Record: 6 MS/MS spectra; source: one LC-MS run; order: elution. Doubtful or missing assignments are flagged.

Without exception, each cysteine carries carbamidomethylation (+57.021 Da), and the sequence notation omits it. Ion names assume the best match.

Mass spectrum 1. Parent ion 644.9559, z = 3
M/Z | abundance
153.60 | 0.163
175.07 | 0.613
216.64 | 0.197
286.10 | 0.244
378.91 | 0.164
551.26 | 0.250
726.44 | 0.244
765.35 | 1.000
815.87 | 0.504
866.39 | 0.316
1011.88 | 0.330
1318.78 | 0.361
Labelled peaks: no assignments
Rank 1: unidentified

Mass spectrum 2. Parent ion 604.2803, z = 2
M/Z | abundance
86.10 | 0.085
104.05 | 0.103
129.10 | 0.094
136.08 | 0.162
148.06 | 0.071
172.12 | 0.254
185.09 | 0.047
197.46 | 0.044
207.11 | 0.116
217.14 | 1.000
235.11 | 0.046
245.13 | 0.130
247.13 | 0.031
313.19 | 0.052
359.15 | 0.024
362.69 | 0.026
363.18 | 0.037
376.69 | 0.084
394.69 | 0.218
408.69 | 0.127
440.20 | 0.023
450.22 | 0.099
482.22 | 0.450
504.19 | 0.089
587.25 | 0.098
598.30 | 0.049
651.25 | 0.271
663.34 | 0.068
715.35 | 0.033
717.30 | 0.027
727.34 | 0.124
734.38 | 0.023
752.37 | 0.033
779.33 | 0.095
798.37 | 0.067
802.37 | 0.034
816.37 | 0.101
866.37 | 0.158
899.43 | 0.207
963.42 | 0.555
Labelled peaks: no assignments
Rank 1: unknown

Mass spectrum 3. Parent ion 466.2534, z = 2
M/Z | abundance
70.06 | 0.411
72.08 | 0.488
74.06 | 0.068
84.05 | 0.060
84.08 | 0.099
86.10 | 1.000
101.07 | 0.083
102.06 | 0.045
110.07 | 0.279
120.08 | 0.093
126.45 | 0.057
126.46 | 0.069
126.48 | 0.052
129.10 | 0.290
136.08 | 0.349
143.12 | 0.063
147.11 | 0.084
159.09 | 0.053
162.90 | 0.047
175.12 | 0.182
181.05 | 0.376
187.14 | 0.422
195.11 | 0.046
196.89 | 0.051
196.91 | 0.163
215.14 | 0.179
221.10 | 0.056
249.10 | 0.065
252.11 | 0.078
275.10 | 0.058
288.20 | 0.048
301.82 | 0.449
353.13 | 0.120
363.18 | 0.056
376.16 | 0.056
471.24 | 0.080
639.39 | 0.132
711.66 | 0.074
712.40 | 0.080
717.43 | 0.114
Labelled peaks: no assignments
Rank 1: no confident match

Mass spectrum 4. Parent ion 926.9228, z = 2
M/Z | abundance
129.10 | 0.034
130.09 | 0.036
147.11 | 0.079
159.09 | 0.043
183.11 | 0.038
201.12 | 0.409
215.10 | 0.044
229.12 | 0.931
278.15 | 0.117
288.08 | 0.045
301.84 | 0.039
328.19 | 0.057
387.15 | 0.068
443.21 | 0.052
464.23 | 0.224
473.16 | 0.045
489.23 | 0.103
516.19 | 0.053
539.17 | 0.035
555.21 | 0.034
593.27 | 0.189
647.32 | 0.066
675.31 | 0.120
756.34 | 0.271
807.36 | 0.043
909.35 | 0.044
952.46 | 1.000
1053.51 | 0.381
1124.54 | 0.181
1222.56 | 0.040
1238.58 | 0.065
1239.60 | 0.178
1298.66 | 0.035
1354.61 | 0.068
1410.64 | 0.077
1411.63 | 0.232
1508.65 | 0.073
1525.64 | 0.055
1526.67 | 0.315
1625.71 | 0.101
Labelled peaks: no assignments
Rank 1: none found

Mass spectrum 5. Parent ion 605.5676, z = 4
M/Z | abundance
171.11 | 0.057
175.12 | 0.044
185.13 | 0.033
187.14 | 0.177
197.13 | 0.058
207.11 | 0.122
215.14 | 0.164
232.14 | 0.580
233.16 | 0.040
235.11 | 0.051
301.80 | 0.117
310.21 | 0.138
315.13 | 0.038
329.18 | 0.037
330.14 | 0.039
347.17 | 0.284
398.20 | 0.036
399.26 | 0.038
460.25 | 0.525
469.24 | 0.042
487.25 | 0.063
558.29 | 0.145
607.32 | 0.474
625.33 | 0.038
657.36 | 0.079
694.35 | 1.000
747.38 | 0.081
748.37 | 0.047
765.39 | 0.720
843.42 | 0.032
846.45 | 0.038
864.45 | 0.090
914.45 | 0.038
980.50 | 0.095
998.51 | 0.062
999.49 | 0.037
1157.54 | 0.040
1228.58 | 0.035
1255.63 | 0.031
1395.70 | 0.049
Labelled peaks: no assignments
Rank 1: none found

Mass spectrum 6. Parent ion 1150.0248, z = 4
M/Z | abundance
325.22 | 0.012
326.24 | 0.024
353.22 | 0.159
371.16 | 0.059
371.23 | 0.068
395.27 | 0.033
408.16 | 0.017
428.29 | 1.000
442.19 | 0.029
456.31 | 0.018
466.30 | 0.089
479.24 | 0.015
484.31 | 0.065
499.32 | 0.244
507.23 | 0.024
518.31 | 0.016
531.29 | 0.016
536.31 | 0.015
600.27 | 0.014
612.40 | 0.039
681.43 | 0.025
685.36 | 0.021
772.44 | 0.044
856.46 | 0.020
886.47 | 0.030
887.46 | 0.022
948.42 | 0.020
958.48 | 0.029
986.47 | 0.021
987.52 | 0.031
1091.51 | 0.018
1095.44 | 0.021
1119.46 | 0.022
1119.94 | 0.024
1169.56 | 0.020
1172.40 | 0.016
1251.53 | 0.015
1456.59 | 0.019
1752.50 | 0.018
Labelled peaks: no assignments
Rank 1: no peptide assigned

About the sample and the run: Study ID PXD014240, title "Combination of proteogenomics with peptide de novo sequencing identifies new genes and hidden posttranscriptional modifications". Organism(s): Sordaria macrospora. The sample: strain: R19027 (wild type); genotype: wild type; genome: PRJNA391581; material: mycelium; time: 7 days; medium: BMM liquid medium; method: trypsin digestion, pH 8. The digesting enzyme was trypsin.